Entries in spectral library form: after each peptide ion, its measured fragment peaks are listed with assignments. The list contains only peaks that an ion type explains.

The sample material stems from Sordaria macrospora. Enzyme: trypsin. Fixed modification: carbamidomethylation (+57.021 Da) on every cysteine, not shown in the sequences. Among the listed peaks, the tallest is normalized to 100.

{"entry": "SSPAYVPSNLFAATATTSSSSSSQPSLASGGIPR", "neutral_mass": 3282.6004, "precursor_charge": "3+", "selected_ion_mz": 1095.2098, "masses": [254.113,272.171,299.136,325.150,332.161,343.161,403.234,412.221,431.229,442.279,477.770,488.213,499.298,506.225,559.288,577.300,586.332,587.275,605.293,630.323,657.369,684.335,770.453,857.482,936.523,954.535,1016.508,1065.572,1082.591,1163.574,1169.627,1234.598,1256.659,1305.638,1343.690,1430.727,1517.761,1604.778,1705.845,1806.888,1877.919,1978.954], "heights": [2.2,23.0,2.1,5.2,7.7,5.3,3.2,2.7,5.9,1.6,3.0,11.9,6.4,9.6,2.8,2.2,9.1,12.4,12.4,3.3,13.4,2.6,3.7,3.5,2.2,100.0,2.7,2.8,10.8,1.8,15.4,2.3,13.2,1.8,13.7,5.5,4.6,8.6,2.4,3.3,2.2,3.3], "ion": ["b3-H2O","y2","internal PSN","b4-H2O","internal PAY","b4","internal LFAA","internal PSNL","internal PAYV","y4","y10²⁺","b5-H2O","y5","b5","internal PSNLF","a6","y6","b6-H2O","b6","internal PSNLFA","y7","b7-H2O","y8","y9","y10-H2O","y10","b10","y11-NH3","y11","b11","y12","b12","y13","b13","y14","y15","y16","y17","y18","y19","y20","y21"]}
How sure: confident